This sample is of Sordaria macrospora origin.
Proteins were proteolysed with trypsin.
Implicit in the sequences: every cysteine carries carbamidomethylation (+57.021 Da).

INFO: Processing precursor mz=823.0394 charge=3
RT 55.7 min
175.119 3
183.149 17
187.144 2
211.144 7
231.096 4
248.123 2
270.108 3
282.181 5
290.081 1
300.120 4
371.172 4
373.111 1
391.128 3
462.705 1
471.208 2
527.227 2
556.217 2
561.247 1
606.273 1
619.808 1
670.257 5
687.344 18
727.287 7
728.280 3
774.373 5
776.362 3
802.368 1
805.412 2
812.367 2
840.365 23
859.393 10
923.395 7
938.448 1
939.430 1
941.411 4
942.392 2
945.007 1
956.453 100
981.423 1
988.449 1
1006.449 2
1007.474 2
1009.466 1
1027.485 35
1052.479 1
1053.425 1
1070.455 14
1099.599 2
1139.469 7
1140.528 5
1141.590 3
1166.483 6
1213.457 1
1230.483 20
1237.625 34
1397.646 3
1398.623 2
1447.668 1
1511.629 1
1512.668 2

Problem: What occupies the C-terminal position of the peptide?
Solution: Arginine, R.

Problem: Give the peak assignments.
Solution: y1+ 175.119, y5+ 687.344, y6+ 802.368, y7+ 859.393, y8+ 956.453, y9+ 1027.485, y11+ 1237.625, y12+ 1397.646, b5+ 556.217, b6+ 670.257, b7+ 727.287, b8+ 840.365, b9+ 941.411, b9++ 471.208, b10+ 1070.455, b11+ 1230.483, y8-NH3+ 939.430, y9-H2O+ 1009.466, b8-CH4SO+ 776.362, b9-H2O+ 923.395, b10-NH3+ 1053.425, b11-CH4SO+ 1166.483, b11-NH3+ 1213.457, b14-CH4SO+ 1447.668, a8+ 812.367, int(PI-CO) 183.149, int(PI) 211.144, int(TE) 231.096, int(PGD) 270.108, int(PIA) 282.181, int(EC) 290.081, int(CPI) 371.172, int(TEC) 391.128

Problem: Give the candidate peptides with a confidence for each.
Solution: HM(+15.99)DGVNGITECPIAPGDTFTYR
Certainty: 95%